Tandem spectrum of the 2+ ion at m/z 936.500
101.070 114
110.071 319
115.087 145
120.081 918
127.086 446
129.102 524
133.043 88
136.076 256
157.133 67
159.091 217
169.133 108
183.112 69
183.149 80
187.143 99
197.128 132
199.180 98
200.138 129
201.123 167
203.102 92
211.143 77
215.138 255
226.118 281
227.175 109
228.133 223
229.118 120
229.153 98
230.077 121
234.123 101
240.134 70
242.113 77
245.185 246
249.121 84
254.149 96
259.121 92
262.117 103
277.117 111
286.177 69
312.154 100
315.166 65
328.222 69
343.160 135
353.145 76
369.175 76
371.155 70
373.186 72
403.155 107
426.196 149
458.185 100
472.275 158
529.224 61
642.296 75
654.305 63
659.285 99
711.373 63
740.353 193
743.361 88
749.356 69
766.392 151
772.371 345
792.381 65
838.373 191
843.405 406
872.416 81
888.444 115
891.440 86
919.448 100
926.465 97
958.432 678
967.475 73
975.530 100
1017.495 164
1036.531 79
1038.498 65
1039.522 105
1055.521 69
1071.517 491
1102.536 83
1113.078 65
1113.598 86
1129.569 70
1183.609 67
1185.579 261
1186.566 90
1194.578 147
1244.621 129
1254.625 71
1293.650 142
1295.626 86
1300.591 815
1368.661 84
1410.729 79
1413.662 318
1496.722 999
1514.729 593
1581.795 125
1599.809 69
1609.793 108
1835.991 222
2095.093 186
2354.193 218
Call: SGGRDWLADINDITILL
Posterior probability: 0.99
Modifications: none | Calculated mass: 1870.9789 Da | Intensity explained: 34% | Cleavages seen: 9 of 16 | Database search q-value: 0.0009 | Protein match: Lysosomal acid lipase/cholesteryl ester hydrolase (Lipa, Q9Z0M5) | Location: 339-355 | Organism: Mus musculus | Stretches of unproven order: S1-W6, N11-D12
Labelled peaks: 159.091 [imm(W)], 227.175 [y2-H2O], 245.185 [y2], 328.222 [internal ITI], 343.160 [internal DIN], 458.185 [internal DIND], 659.285 [b6], 749.356 [b14-NH3++], 772.371 [b7], 843.405 [b8], 958.432 [b9], 1071.517 [b10], 1300.591 [b12], 1413.662 [b13], 1496.722 [b14-H2O], 1514.729 [b14], 1609.793 [b15-H2O]

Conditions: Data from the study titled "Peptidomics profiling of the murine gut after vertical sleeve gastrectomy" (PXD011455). Species sampled: Mus musculus. Sample conditions: extract: 80% acetonitrile supernatant, HLB solid phase extraction, reduced and alkylated peptides. No protease step here; the peptides were measured undigested. Run on Q Exactive.